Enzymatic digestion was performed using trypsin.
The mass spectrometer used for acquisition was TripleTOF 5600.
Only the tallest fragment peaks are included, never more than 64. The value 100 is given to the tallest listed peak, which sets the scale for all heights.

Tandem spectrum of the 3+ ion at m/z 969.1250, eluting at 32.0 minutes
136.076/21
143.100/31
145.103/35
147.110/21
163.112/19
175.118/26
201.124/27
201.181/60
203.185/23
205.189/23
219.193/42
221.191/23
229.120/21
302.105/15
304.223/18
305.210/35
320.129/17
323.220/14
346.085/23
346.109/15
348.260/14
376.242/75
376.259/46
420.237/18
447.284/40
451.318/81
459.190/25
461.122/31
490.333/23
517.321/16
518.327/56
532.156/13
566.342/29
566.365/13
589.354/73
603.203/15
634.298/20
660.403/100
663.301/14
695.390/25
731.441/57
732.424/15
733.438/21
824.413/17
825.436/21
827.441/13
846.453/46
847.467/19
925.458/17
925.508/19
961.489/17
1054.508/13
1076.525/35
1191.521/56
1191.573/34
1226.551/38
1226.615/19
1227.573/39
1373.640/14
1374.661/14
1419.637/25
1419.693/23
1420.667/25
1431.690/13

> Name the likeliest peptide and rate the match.
1. (itraq8)-AAAAAADDDDLDLFGDETEEDK(itraq8) - 0.99

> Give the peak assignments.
{"b5": 660.403, "y1": 451.318, "b1": 376.242, "b4": 589.354, "b6": 731.441, "b10": 1191.521, "b3": 518.327, "b7": 846.453, "b2": 447.284, "y8": 1226.551, "b9": 1076.525, "whole tag": 305.210, "y2": 566.342, "b12": 1419.637, "y3": 695.390, "DDD internal": 346.085, "a3": 490.333, "b8": 961.489, "y4": 824.413, "y5": 925.458, "y9": 1373.640, "a1": 348.260, "y6": 1054.508}